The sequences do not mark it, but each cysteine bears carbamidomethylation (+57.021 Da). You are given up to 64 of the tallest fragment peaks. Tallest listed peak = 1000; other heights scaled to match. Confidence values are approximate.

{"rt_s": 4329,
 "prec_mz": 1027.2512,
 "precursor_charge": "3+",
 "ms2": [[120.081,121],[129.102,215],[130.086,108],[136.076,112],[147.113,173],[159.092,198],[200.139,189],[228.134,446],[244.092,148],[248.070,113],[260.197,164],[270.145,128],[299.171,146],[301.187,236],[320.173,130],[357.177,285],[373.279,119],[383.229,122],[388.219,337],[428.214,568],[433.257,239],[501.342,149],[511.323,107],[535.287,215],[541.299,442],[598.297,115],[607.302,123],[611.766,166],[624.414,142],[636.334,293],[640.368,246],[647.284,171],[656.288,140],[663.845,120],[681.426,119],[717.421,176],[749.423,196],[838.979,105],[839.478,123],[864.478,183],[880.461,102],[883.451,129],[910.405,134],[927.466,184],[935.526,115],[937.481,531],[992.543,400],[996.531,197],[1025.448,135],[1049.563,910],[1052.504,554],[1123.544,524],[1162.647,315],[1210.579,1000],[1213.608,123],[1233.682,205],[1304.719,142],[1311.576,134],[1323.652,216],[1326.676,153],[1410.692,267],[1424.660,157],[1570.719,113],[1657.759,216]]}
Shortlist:
1. NLEAIVQDIKPTALIGVAAIGGAFSEQIIK [high]
Chemical formula: C140H235N35O42 | Theoretical neutral mass: 3078.7329 Da | Precursor mass error: -0.4 ppm | Protein's organism: Bos taurus
Interpreted peaks:
120.081  imm. F
129.102  y1-H2O
130.086  y1-NH3
147.113  y1
200.139  a2
228.134  b2
244.092  QD internal
260.197  y2
270.145  PTA internal
299.171  GVAA internal
357.177  b3
373.279  y3
383.229  PTAL internal
428.214  b4
501.342  y4
541.299  b5
640.368  b6
717.421  y6
838.979  b16++
839.478  b16++ 13C
864.478  y7
883.451  b8
935.526  y8
992.543  y9
996.531  b9
1049.563  y10
1162.647  y11
1233.682  y12
1304.719  y13

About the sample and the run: Source species: Bos taurus. Sample conditions: material: lens cortex (laser capture microdissected). enzyme=trypsin. How were the spectra acquired? On Q Exactive Plus, using HCD.